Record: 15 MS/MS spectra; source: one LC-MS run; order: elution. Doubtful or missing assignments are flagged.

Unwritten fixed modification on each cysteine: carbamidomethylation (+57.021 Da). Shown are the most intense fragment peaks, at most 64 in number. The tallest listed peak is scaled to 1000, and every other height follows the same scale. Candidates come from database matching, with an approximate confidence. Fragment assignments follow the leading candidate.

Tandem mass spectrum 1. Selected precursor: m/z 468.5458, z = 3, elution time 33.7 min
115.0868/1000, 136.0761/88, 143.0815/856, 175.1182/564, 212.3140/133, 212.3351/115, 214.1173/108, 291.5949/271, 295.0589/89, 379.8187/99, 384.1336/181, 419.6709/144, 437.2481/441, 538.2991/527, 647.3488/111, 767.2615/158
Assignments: y1 +R at 175.1182, b2 +AA at 143.0815, b3 +A at 214.1173, a2 at 115.0868
Sequence: AAAPDAGAMESGAER 60%

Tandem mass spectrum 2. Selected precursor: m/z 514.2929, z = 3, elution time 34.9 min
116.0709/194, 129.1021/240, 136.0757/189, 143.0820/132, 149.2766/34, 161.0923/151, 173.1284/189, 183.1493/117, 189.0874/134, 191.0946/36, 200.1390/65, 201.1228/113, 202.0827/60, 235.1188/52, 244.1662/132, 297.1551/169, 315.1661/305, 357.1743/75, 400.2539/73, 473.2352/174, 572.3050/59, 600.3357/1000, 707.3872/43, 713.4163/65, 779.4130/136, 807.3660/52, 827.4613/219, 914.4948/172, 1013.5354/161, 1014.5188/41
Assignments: -
Sequence: no peptide assigned

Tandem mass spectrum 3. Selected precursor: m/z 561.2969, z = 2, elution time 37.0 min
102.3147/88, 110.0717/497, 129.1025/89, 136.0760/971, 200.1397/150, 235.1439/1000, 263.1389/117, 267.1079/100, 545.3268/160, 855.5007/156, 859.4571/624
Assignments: y5 at 545.3268, y9 at 859.4571, b2 +YV at 263.1389, y1-18 at 129.1025, a2 at 235.1439, imm. Y at 136.0760
Sequence: YVGGEAPTLSK 60%

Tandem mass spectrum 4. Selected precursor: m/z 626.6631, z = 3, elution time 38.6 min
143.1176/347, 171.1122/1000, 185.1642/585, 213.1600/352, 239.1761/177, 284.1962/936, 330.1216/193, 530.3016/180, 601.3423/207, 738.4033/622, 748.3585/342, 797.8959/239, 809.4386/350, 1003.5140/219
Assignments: y4 at 530.3016, y5 +A at 601.3423, y6 +H at 738.4033, y7 +A at 809.4386, y9 +GH at 1003.5140, y14(2+) at 748.3585, y15(2+) +V at 797.8959, b2 +VA at 171.1122, b3 +I at 284.1962, a2 at 143.1176, IV-28 internal at 185.1642, IV internal at 213.1600
Sequence: VAIVGYGSQGHAHAQNLR 90%
Explained intensity: 94%
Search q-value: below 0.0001

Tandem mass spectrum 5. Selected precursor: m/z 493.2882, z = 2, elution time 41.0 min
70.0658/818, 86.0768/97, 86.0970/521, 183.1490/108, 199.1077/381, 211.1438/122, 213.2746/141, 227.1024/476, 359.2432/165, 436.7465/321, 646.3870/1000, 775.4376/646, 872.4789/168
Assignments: y3 +IAR at 359.2432, y6 +STV at 646.3870, y7 +E at 775.4376, y8 +P at 872.4789, y8(2+) at 436.7465, b2 +LP at 211.1438, a2 at 183.1490, PE-28 internal at 199.1077, PE internal at 227.1024, imm. P at 70.0658, imm. L/I at 86.0970
Sequence: LPESTVIAR 99%
Explained intensity: 95%
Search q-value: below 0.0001

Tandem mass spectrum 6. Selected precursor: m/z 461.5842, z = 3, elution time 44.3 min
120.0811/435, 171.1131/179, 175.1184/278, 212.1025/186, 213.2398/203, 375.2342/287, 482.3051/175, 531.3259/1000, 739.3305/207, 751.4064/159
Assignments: y1 +R at 175.1184, y3 +VT at 375.2342, y5 +GV at 531.3259, b8 at 739.3305, IG internal at 171.1131
Sequence: GADAHSTVIGVVTR 90%
Explained intensity: 63%
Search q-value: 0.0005

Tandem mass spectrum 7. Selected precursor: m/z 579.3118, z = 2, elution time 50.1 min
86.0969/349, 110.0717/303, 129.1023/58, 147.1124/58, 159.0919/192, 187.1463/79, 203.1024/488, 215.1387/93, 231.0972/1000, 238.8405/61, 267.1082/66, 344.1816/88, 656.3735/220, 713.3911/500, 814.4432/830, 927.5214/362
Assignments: y6 at 656.3735, y7 +G at 713.3911, y8 +T at 814.4432, y9 +I at 927.5214, b2 +TE at 231.0972, b3 +I at 344.1816, a2 at 203.1024, IT internal at 215.1387, imm. L/I at 86.0969
Sequence: TEITGPEALAR 90%
Explained intensity: 83%
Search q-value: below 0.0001

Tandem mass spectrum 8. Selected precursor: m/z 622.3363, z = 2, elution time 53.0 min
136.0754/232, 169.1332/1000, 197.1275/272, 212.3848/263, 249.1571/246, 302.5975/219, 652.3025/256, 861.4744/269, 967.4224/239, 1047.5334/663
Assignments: y10 at 1047.5334, b2 +VP at 197.1275, a2 at 169.1332
Sequence: VPDKSGNSLAQK 60%

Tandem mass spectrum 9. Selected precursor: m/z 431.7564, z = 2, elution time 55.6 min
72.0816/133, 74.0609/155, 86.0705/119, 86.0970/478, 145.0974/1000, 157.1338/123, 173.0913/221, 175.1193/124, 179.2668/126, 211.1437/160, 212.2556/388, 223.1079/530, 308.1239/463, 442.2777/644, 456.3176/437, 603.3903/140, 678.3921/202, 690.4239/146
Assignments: y4 at 456.3176, y5 +F at 603.3903, y6 +S at 690.4239, b2 +TA at 173.0913, a1 at 74.0609, a2 at 145.0974, PL internal at 211.1437, imm. V at 72.0816, imm. L/I at 86.0970
Sequence: TASFPLVK 90%
Explained intensity: 51%
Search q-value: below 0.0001

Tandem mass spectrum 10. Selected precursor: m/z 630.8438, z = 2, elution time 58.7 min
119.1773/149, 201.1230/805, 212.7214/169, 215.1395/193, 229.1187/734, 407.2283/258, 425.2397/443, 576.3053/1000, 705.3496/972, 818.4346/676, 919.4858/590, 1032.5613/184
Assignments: y6 at 576.3053, y7 +E at 705.3496, y8 +I at 818.4346, y9 +T at 919.4858, y10 +L at 1032.5613, b2 +EV at 229.1187, b4-18 at 425.2397, a2 at 201.1230, LT internal at 215.1395
Sequence: EVLTIEGSVASR 90%
Explained intensity: 91%
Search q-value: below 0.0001

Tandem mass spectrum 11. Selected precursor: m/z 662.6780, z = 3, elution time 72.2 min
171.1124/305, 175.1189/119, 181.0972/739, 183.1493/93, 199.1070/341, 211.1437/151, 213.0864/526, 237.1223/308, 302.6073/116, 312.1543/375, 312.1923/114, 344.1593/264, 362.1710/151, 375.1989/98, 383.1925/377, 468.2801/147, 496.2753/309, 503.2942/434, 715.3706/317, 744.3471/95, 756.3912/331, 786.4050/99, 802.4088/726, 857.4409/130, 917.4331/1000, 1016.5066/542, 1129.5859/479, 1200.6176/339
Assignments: y1 +R at 175.1189, y3 +AE at 375.1989, y4 +K at 503.2942, y6 +PD at 715.3706, y7 +S at 802.4088, y8 +D at 917.4331, y9 +V at 1016.5066, y10 +L at 1129.5859, y11 +A at 1200.6176, y14(2+) +PDV at 756.3912, b2 +IP at 211.1437, b3 +T at 312.1923, b7 at 786.4050, b8 +A at 857.4409, a2 at 183.1493, VA internal at 171.1124, PT-18 internal at 181.0972, PT internal at 199.1070, PD internal at 213.0864, PDV internal at 312.1543, PTY-18 internal at 344.1593, PTY internal at 362.1710, PDVA internal at 383.1925, PDVAL internal at 496.2753
Sequence: IPTYPDVALVDSPDKAER 99%
Explained intensity: 93%
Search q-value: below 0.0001

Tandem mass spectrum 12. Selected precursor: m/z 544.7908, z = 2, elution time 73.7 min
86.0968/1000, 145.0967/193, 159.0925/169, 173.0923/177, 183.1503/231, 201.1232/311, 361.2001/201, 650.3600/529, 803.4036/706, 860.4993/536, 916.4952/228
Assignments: y2 +WR at 361.2001, y6 at 803.4036, y7 +I at 916.4952, b2 +TA at 173.0923, a2 at 145.0967, imm. L/I at 86.0968, imm. W at 159.0925
Sequence: TAIEVVDWR 90%
Explained intensity: 62%
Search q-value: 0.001

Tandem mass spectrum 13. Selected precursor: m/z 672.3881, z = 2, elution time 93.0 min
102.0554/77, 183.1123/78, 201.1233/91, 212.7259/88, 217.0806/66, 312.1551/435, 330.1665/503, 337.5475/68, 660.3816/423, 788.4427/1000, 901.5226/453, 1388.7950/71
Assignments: y6 at 660.3816, y8 +GA at 788.4427, y9 +L at 901.5226, b2 +LS at 201.1233, b3 +E at 330.1665, b2-18 at 183.1123, b3-18 at 312.1551, SE internal at 217.0806, imm. E at 102.0554
Sequence: LSELLGAPVAFAR 90%
Explained intensity: 93%
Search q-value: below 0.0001

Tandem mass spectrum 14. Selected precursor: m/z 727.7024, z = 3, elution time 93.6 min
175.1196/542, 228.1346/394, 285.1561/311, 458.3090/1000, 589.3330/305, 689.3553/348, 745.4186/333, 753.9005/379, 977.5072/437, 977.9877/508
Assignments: y1 +R at 175.1196, y4 +IVA at 458.3090, y7 +ATD at 745.4186, y13(2+) at 753.9005, b3 +AGV at 228.1346, b4 +G at 285.1561
Sequence: AGVGFAGDLRDETFATDIVAR 90%
Explained intensity: 65%
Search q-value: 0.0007

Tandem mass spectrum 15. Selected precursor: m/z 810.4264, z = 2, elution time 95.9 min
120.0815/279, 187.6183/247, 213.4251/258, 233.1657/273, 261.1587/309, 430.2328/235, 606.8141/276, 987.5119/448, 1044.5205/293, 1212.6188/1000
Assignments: y9 at 987.5119, y10 +G at 1044.5205, y12 +PA at 1212.6188, y12(2+) at 606.8141, b2 +LF at 261.1587, a2 at 233.1657, imm. F at 120.0815
Sequence: LFFPAGPTGSVEELR 90%
Explained intensity: 80%
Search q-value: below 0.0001

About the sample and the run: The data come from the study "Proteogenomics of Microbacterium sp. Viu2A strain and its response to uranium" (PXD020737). This sample is of Microbacterium sp. origin. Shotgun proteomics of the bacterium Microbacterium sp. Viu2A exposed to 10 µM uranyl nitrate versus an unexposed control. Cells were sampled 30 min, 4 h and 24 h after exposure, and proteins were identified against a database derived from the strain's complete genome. Sample conditions: strain: Viu2A. Enzyme used for proteolysis: trypsin. Run on Q Exactive HF.